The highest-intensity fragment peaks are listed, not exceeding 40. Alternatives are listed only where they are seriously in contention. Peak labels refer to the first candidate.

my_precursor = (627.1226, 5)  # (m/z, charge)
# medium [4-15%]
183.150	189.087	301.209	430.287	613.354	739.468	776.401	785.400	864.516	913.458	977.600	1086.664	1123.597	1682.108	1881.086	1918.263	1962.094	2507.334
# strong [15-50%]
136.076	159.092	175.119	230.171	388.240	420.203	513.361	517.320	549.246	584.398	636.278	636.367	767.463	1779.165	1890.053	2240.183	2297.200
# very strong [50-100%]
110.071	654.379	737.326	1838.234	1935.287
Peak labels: {"175.12": "y1", "420.20": "y3", "549.25": "y4", "636.28": "y5", "737.33": "y6", "430.29": "b2", "517.32": "b3", "654.38": "b4", "767.46": "b5", "864.52": "b6", "977.60": "b7", "1890.05": "b13", "636.37": "b4-H2O", "739.47": "a5", "189.09": "int TS", "110.07": "immonium H", "136.08": "immonium Y", "230.17": "tag ion"}
Proposed sequence: (+229.16)-SLSHLPLHSSK(+229.16)EDAYDGVTSENMR (near certain)
Modified residues: a TMT 6/10/11-plex tag on the N-terminus and a TMT 6/10/11-plex tag on K11
Error: +0.2 ppm
Explained intensity: 54%
Measured neutral mass: 3130.577 Da

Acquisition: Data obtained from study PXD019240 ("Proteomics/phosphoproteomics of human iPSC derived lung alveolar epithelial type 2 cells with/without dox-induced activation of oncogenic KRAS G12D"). Derived from Homo sapiens. Recorded for this sample: strain: iPSC line with NKX2-1 GFP and SFTPC tdTomato reporters; material: iPSC-derived alveolar epithelial type 2 cells; genotype: doxycycline-inducible KRAS G12D in AAVS1; extract: whole proteome; tmt mix: doxycycline vs vehicle. Proteins were cut into peptides with trypsin. Acquired on Q Exactive HF-X. Fragments with a clear isotope pattern were recalculated as singly charged ions.